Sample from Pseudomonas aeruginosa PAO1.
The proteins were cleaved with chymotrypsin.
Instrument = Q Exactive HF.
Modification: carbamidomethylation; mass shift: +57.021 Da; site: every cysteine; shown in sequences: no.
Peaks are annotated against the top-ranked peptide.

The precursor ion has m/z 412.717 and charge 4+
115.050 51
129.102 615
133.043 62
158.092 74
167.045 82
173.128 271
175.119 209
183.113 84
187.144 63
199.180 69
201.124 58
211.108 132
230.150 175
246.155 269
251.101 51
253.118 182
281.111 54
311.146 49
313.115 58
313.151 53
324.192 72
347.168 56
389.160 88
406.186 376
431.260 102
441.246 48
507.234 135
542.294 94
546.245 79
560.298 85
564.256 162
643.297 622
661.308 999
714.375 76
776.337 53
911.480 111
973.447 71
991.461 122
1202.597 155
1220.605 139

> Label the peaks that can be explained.
imm. C(cam) 133.043; y1-NH3 158.092; internal SL-CO 173.128; y1 175.119; internal SL-H2O 183.113; internal SL 201.124; internal TK 230.150; y2 246.155; y3-NH3 389.160; y3 406.186; y4 507.234; y5-H2O 546.245; y5 564.256; y6-H2O 643.297; y6 661.308; y7 776.337; y9-H2O 973.447; y9 991.461; y11-H2O 1202.597; y11 1220.605

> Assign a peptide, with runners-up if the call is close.
NSLITKSKDPGTCAR
Probability correct: 0.99

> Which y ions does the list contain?
y1, y2, y3, y4, y5, y6, y7, y9 and y11.